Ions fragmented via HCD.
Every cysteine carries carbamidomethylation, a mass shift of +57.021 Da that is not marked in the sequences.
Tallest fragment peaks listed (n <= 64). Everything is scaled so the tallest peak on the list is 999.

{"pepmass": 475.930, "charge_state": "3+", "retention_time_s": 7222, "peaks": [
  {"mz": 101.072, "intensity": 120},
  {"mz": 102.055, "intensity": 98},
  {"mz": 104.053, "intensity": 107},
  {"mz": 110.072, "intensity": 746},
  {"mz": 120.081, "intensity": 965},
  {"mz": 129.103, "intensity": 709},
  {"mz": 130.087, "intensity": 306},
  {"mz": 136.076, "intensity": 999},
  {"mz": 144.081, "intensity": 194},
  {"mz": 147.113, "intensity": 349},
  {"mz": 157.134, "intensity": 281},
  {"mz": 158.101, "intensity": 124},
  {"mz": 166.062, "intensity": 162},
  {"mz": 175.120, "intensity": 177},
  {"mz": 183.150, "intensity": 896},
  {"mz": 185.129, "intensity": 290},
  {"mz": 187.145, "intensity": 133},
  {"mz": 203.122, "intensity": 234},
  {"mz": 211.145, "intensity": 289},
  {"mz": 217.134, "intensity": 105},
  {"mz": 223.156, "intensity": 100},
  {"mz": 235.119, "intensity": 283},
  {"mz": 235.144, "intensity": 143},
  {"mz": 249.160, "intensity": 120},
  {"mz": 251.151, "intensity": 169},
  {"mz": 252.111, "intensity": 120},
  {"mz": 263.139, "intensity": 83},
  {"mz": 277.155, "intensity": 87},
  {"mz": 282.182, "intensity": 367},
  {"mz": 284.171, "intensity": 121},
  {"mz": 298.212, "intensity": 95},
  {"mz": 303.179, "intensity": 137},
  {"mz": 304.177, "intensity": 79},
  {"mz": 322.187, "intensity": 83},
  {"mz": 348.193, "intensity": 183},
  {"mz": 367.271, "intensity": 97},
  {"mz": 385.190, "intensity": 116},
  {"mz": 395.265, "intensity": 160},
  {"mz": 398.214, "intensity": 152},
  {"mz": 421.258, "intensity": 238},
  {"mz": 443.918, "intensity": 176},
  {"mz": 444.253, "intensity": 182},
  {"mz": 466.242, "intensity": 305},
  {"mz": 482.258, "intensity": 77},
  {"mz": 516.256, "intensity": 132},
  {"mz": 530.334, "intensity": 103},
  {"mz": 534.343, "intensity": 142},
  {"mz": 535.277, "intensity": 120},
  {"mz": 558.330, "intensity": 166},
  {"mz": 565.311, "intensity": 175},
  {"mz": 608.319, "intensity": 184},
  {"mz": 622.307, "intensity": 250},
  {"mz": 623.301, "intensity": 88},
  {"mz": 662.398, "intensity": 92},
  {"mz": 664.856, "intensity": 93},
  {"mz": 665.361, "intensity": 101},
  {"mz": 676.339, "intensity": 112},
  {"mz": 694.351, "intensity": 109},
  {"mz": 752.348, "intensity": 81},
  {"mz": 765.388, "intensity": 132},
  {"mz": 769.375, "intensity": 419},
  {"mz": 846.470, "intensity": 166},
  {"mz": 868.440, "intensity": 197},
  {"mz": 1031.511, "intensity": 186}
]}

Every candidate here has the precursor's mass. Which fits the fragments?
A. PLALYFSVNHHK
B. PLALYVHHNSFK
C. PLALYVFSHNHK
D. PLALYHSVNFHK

C. The counts of b and y ions that match are 12 for A, 12 for B, 16 for C and 12 for D.

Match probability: 90%
Fragment matches:
- imm. H, 110.07
- imm. F, 120.08
- y1-H2O, 129.10
- y1-NH3, 130.09
- imm. Y, 136.08
- y1, 147.11
- internal LA-CO, 157.13
- a2, 183.15
- internal LA, 185.13
- b2, 211.15
- internal YV-CO, 235.14
- internal LY-CO, 249.16
- internal HN, 252.11
- internal YV, 263.14
- internal LY, 277.16
- b3, 282.18
- y2, 284.17
- internal LAL, 298.21
- internal ALY, 348.19
- a4, 367.27
- y6 2+, 385.19
- b4, 395.27
- y3, 398.21
- y8 2+, 516.26
- a5, 530.33
- y4, 535.28
- b5, 558.33
- y10 2+, 608.32
- y5, 622.31
- y11 2+, 664.86
- y11 2+ isotope, 665.36
- y6-NH3, 752.35
- y6, 769.38
- y7, 868.44
- y8, 1031.51